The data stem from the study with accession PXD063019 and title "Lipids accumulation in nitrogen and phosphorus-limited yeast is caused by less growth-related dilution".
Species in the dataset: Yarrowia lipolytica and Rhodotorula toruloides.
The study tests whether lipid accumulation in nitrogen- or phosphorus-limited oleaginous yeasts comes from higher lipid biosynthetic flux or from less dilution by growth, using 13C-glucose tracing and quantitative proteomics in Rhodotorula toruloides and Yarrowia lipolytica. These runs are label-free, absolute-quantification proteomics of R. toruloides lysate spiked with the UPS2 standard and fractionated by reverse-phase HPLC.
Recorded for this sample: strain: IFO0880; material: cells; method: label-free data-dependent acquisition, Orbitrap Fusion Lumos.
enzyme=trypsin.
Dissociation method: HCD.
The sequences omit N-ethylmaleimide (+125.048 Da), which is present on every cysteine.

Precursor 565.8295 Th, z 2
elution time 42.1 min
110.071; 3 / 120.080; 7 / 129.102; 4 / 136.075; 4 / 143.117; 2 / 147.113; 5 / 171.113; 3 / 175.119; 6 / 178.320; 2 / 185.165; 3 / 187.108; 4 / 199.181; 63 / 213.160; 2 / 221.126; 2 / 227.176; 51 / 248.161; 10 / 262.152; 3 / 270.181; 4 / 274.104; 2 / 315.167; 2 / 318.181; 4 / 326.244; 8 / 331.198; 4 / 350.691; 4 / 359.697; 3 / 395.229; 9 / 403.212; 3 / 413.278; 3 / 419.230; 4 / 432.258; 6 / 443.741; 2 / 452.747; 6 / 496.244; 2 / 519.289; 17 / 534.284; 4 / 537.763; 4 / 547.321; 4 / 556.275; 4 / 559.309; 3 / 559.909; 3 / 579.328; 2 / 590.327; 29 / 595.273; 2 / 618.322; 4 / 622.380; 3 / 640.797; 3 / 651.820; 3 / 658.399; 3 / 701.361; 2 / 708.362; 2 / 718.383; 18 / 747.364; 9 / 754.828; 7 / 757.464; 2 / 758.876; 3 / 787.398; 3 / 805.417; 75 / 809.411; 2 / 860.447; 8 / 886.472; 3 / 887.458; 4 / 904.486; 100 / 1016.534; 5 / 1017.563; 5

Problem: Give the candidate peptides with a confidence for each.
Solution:
#1 LIVSQASGLSR (confidence 0.99)

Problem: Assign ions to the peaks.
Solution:
175.12 y1 +R
262.15 y2 +S
432.26 y4 +GL
519.29 y5 +S
590.33 y6 +A
718.38 y7 +Q
359.70 y7(2+)
805.42 y8 +S
403.21 y8(2+)
904.49 y9 +V
452.75 y9(2+)
1017.56 y10 +I
227.18 b2 +LI
326.24 b3 +V
413.28 b4 +S
701.36 y7-17
350.69 y7-18(2+)
886.47 y9-18
887.46 y9-17
443.74 y9-18(2+)
199.18 a2
143.12 int(GL-28)
171.11 int(GL)
185.17 int(IV-28)
187.11 int(VS)
213.16 int(IV)
315.17 int(VSQ)

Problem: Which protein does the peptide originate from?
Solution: BY PROTMAP: gi|647396024|emb|CDR38046.1| RHTO0S03e02322g1_1 [Rhodosporidium toruloides] (FGENESH: predicted gene_8.126, A0A0K3CIV1, Rhodotorula toruloides), residues 851 to 861 (other genes whose proteins hold it: 1).